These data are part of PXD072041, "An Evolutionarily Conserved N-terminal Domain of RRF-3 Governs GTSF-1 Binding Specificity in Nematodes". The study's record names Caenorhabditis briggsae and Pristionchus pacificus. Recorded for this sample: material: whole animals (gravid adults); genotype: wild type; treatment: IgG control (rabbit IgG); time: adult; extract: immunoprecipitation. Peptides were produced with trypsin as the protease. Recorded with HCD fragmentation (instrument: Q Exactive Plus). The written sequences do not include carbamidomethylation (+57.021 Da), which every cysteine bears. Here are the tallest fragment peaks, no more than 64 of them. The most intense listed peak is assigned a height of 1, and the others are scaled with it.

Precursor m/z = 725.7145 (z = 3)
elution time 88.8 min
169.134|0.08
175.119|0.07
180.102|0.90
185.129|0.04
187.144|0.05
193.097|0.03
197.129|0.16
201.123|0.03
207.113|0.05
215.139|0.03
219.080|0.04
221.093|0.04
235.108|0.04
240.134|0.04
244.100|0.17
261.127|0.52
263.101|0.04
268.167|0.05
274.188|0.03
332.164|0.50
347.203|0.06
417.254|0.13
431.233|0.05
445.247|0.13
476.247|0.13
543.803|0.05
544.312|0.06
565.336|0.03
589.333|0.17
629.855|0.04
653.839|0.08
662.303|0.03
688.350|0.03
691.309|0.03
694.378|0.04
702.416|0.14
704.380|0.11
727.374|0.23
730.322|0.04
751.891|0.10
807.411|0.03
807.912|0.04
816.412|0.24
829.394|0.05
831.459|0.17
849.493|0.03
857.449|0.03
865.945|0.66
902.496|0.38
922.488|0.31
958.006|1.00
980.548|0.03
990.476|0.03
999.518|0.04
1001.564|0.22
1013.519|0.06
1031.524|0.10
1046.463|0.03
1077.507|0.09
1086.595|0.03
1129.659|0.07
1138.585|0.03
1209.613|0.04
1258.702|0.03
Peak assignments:
y1 175.119
y3 347.203
y4 476.247
y5 589.333
y6 702.416
y7 831.459
y8 902.496
y9 1001.564
y10 1129.659
y10++ 565.336
y11 1258.702
y11++ 629.855
y12++ 694.378
y13++ 751.891
y14++ 816.412
y15++ 865.945
y16++ 922.488
y17++ 958.006
y18++ 1031.524
b2 261.127
b3 332.164
b4 445.247
b5 544.312
b9 1046.463
y14-H2O++ 807.411
b2-CH4SO 197.129
b3-CH4SO 268.167
a4 417.254
precursor-CH4SO+++ 704.380
internal-AI 185.129
internal-M(+15.99)A 219.080
internal-M(+15.99)AIV 431.233
y14-H2O++ isotope 807.912
Possible identities:
  LM(+15.99)AIVEDEEKVAEILETAR, 0.99
Mods: oxidation on M2 | Molecular formula: C93H159N23O34S | Matched intensity: 70% | Cleavages seen: 17 of 18 | Source protein: Nucleolar protein 56 (WBGene00280392, A0A2A6C1I1) | Taxon: Pristionchus pacificus | Order taken from the database: T17-A18